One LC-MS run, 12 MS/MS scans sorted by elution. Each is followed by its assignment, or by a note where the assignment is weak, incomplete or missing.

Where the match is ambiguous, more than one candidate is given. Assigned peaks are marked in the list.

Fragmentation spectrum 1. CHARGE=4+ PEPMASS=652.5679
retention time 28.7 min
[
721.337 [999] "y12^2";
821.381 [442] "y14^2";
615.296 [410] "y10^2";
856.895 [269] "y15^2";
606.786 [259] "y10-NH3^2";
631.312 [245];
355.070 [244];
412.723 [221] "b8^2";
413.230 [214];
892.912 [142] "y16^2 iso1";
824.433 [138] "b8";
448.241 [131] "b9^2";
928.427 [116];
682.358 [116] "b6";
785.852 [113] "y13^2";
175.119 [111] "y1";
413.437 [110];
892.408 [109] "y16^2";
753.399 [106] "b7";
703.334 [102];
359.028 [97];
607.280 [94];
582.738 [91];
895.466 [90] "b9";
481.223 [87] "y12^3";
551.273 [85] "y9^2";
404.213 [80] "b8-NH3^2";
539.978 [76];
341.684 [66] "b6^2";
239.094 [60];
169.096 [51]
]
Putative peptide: TRQPQAAAAAAEPDQPQGEETRER (highly likely, 90%)

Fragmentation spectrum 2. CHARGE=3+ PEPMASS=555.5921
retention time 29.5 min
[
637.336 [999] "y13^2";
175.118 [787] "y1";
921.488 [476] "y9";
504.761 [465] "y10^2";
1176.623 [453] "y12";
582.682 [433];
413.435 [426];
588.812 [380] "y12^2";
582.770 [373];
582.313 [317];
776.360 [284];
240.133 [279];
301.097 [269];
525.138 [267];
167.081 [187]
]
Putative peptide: AC[+57.0215]C[+57.0215]PPASPSASHVPAR (highly likely, 90%)

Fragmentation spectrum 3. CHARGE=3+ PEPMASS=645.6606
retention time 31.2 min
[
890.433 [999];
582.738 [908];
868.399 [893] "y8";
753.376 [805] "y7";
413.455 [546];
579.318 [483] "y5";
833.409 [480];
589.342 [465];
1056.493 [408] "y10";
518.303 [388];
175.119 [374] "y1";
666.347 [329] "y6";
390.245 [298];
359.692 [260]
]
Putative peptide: VSTPKPATPSTDSSTTTTR (highly likely, 90%)

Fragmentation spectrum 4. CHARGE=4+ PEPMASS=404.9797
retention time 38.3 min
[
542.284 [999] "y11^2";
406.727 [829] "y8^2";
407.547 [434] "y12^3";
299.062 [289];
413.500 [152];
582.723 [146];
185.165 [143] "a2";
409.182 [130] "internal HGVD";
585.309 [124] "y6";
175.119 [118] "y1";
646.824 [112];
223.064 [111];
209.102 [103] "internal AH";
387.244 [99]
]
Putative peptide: VLLAHGVDARPGGQAR (highly likely, 90%)

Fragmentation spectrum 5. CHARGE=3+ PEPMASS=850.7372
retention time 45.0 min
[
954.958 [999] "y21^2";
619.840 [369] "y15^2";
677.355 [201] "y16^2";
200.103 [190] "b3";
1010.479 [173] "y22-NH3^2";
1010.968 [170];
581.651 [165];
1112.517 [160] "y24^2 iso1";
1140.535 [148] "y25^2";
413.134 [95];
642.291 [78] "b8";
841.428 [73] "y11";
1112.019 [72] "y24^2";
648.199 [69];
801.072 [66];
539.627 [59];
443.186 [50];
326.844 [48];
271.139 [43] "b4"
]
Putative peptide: AGAAGGEQPLDDDDGLARPGGGAAAAGGR (highly likely, 90%)

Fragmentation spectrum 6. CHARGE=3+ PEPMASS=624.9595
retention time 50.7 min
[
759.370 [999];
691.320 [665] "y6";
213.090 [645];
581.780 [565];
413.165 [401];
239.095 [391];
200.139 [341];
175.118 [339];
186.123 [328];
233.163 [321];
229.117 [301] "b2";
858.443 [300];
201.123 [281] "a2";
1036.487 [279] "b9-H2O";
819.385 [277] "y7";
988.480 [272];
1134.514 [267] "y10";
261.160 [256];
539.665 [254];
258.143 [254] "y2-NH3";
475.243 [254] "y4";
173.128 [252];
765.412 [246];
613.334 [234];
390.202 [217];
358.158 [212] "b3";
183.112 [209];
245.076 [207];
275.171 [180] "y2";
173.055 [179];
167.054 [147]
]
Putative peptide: IDEIMHDSIQDTAEQK (highly likely, 90%)

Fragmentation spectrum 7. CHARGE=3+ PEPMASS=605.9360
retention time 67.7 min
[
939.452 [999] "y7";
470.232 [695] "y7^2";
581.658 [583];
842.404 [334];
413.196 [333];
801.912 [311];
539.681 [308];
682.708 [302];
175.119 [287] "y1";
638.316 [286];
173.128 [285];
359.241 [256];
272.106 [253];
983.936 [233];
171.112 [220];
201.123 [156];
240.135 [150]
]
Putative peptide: MWGELMEKC[+57.0215]LESM[+15.9949]R (less likely, 35%) / MWGELM[+15.9949]EKC[+57.0215]LESMR (less likely, 15%) / M[+15.9949]WGELMEKC[+57.0215]LESMR (less likely, 10%)

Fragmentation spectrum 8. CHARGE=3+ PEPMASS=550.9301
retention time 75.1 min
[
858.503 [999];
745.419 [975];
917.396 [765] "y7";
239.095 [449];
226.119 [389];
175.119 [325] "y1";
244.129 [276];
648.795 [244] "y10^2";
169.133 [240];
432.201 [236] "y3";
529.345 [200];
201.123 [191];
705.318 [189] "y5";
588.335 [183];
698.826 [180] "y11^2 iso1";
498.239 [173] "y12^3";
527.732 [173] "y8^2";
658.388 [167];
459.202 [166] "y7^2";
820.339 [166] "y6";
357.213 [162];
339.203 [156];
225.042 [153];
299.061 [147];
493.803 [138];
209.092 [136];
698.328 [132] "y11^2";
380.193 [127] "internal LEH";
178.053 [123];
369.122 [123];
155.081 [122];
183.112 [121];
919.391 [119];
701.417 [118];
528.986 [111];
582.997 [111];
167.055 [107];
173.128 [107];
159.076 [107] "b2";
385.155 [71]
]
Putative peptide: TGPVLEHPDC[+57.0215]LPC[+57.0215]R (almost certain, 99%)

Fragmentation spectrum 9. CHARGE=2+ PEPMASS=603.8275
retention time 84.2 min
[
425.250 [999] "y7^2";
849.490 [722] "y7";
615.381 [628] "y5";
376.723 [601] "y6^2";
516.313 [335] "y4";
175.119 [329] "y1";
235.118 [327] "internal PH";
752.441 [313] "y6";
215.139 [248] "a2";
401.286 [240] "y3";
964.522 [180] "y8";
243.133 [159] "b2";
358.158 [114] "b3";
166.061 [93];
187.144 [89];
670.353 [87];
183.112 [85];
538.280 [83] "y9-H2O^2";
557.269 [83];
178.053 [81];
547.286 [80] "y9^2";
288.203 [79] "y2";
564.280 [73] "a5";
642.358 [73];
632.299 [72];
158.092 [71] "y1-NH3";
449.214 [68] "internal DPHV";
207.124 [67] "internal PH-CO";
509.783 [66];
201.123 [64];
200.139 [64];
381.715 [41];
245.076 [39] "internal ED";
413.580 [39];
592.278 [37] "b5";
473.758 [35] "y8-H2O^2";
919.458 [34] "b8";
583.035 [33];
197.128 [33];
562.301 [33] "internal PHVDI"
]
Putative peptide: LEDPHVDIIR (almost certain, 99%)

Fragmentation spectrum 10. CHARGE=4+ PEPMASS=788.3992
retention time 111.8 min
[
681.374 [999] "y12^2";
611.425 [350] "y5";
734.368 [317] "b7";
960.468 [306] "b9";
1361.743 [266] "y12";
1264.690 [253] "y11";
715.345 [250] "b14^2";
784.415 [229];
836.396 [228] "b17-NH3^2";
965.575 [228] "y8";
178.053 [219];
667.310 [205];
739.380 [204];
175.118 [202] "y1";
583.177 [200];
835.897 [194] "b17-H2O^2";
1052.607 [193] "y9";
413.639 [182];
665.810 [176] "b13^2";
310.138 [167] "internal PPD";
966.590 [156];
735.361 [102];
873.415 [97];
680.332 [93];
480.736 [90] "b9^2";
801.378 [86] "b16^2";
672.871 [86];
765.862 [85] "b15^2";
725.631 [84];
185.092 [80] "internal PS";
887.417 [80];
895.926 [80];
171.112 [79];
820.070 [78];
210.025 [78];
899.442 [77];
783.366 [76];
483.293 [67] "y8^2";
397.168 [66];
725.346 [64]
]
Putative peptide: HRGPSAQPEPDTGVTASTPPDSPQEPLLLR (highly likely, 90%)

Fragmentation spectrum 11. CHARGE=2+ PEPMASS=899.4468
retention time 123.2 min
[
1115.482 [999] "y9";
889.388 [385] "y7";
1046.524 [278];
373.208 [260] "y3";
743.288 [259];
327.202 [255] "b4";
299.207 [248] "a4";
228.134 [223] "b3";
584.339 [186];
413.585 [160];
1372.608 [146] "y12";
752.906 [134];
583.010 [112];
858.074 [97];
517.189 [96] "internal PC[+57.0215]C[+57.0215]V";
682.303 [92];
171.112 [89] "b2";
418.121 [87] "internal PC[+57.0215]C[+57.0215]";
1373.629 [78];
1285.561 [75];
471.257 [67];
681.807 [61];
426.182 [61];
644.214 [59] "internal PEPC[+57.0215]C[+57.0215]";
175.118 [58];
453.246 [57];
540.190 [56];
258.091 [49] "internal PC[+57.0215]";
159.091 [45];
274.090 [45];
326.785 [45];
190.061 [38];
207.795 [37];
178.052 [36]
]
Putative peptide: AVGVVSGIPEPC[+57.0215]C[+57.0215]VPEK (highly likely, 90%)

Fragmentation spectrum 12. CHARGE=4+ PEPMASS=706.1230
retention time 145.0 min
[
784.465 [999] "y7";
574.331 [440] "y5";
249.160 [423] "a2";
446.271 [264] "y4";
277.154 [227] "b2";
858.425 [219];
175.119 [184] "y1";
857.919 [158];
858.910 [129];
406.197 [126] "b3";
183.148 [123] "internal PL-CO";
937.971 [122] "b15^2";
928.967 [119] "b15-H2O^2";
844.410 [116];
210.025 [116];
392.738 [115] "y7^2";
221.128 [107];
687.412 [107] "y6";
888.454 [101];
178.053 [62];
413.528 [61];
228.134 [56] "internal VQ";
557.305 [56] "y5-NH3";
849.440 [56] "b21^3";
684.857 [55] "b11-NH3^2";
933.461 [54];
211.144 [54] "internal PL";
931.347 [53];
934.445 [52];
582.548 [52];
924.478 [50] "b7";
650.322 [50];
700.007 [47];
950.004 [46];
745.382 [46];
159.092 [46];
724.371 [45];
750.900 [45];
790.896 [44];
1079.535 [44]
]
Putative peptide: YLEVQYKPQVHIQM[+15.9949]TYPLQGLTR (highly likely, 90%)

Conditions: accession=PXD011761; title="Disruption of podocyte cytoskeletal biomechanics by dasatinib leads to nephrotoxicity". The origin of the sample is Mus musculus. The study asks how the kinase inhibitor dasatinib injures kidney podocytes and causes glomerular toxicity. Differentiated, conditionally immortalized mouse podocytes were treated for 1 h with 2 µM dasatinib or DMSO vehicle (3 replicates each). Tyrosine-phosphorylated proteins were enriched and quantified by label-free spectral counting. Sample conditions: strain: conditionally immortalized mouse podocyte line; material: differentiated podocytes (cultured cells); treatment: dasatinib; dose: 2 µM; time: 1 h treatment; extract: phosphotyrosine immunoprecipitation, in-gel trypsin digest. The peptides come from proteins digested with trypsin. Spectra from Q Exactive.